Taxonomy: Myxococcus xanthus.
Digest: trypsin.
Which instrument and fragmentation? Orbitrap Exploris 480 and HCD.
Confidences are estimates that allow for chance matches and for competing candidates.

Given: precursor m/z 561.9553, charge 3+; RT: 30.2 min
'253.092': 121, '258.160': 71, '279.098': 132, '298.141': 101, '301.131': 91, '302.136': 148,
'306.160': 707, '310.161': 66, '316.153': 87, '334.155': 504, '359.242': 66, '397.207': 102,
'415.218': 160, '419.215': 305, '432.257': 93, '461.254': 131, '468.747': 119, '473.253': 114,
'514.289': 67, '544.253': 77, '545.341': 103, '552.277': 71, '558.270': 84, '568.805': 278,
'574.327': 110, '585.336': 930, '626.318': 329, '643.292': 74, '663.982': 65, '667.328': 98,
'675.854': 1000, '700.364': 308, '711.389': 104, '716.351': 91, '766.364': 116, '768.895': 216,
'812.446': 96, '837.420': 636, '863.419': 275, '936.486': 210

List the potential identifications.
FWVDSLVHDPEALR - 99%

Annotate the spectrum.
253.092 int. HD | 298.141 int. PEA | 302.136 int. VDS | 306.160 a2 | 316.153 int. DSL | 334.155 b2 | 359.242 y3 | 415.218 b3-H2O | 419.215 y7^2 | 468.747 y8^2 | 568.805 y10^2 | 585.336 y5 | 626.318 y11^2 | 675.854 y12^2 | 700.364 y6 | 768.895 y13^2 | 837.420 y7 | 936.486 y8

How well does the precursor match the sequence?
Calculation gives m/z 561.9545, hence an error of +1.4 ppm.

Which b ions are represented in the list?
b2.

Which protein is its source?
2-amino-3-carboxymuconate-6-semialdehyde decarboxylase (BHS09_04725, A0AAE6FVZ0), residues 263 to 276 (other genes whose proteins hold it: 1).